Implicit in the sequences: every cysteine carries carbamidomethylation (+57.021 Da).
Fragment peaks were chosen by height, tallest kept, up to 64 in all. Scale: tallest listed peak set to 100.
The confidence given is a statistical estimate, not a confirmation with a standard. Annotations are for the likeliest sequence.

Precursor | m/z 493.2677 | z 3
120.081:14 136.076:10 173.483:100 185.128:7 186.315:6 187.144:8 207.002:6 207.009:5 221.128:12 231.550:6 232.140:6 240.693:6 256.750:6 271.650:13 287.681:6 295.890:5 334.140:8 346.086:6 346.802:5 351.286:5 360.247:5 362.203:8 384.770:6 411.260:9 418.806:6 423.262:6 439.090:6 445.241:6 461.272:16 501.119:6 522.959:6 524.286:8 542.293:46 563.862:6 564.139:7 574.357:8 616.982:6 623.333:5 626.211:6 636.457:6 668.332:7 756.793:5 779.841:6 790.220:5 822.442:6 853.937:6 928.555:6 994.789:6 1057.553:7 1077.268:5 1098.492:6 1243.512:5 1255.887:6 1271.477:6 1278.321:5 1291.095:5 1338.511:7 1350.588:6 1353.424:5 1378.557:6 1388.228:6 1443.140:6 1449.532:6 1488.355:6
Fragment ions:
y3 +NTK: 362.203
y4 +V: 461.272
y5 +L: 574.357
y5^2: 287.681
b2 +IA: 185.128
y10-H2O: 1057.553
immonium F: 120.081
Possible sequences: {"IAAFDLDGTLVNTK": 0.90}
PTMs: none
Chemical formula: C66H108N16O22
Theoretical neutral mass: 1476.7824 Da
Explained intensity: 12%
From protein: Crossover junction endonuclease MUS81-like HHH domain-containing protein (CHLRE_09g388726v5, A0A2K3DDZ0)
Location: 84-97
Measured neutral mass: 1476.781 Da
Order not fixed by the main ion series: I1-A2, A3-T9, N12-K14

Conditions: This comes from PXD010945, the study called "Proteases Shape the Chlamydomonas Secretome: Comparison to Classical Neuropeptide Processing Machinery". Species: Chlamydomonas reinhardtii. Experimental condition: material: soluble secretome of mating gametes; extract: SDS-PAGE gel slice, tryptic digest. Protease used: trypsin. The measurements used Orbitrap Fusion as the mass spectrometer and HCD for fragmentation.